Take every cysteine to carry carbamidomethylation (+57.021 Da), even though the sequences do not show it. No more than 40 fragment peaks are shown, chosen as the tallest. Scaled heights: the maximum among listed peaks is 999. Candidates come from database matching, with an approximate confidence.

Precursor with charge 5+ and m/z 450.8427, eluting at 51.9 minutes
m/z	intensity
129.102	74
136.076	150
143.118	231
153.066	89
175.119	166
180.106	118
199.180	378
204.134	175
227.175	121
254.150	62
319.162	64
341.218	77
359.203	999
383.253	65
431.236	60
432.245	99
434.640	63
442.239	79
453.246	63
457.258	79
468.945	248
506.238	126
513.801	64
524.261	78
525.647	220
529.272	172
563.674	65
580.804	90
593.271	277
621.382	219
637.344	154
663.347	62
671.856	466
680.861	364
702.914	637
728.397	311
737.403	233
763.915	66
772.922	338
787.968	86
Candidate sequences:
1) KVHINGCHTLLSLALSM[+15.9949]PSR	0.99
Molecular formula: C96H164N30O28S2 | Theoretical neutral mass: 2249.1773 Da | Cleavages seen: 10 of 19 | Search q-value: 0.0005 | Neutral mass: 2249.177 Da | Order taken from the database: K1-T9, P18-S19
Fragment annotation: y1 = 175.119 | y3 = 359.203 | y3²⁺ = 180.106 | y4 = 506.238 | y5 = 593.271 | b9²⁺ = 524.261 | b10²⁺ = 580.804 | b11²⁺ = 637.344 | b12²⁺ = 680.861 | b13²⁺ = 737.403 | b14²⁺ = 772.922 | y4-CH4SO = 442.239 | y5-CH4SO = 529.272 | b12-H2O²⁺ = 671.856 | b13-H2O²⁺ = 728.397 | b14-H2O²⁺ = 763.915 | int(LL-CO) = 199.180 | int(LL) = 227.175

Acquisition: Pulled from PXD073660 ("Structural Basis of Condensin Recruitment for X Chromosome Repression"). In terms of species, the sample is from Caenorhabditis elegans. Enzyme used for proteolysis: trypsin. The measurements were made on Orbitrap Ascend.